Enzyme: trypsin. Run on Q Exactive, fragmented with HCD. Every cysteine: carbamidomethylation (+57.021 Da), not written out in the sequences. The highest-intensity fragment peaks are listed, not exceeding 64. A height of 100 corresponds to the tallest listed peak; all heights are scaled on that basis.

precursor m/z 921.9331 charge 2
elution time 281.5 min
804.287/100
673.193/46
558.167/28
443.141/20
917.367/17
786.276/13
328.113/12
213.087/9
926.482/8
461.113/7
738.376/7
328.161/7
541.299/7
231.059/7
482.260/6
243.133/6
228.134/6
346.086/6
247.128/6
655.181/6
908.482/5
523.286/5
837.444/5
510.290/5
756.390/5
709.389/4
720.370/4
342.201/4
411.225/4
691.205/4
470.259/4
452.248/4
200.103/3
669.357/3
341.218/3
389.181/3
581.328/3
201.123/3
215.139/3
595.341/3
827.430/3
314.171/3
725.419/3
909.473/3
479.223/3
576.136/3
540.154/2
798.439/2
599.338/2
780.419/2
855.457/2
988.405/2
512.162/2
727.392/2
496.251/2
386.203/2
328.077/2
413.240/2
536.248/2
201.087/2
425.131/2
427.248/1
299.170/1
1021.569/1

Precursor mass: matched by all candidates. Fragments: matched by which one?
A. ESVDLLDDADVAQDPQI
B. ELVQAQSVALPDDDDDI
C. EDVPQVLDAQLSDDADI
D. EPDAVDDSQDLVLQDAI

B, peptide ELVQAQSVALPDDDDDI.

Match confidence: almost certain
Identified fragments: 247.13 y2 | 804.29 y7 | 917.37 y8 | 988.41 y9 | 243.13 b2 | 342.20 b3 | 470.26 b4 | 541.30 b5 | 669.36 b6 | 756.39 b7 | 855.46 b8 | 926.48 b9 | 786.28 y7-H2O | 452.25 b4-H2O | 523.29 b5-H2O | 738.38 b7-H2O | 837.44 b8-H2O | 908.48 b9-H2O | 909.47 b9-NH3 | 1021.57 b10-H2O | 215.14 a2 | 200.10 internal QA | 213.09 internal PD | 228.13 internal VQ | 231.06 internal DD | 299.17 internal VQA | 328.11 internal PDD | 328.16 internal QAQ | 341.22 internal LVQ | 346.09 internal DDD | 386.20 internal AQSV | 443.14 internal PDDD | 461.11 internal DDDD | 558.17 internal PDDDD | 673.19 internal PDDDDD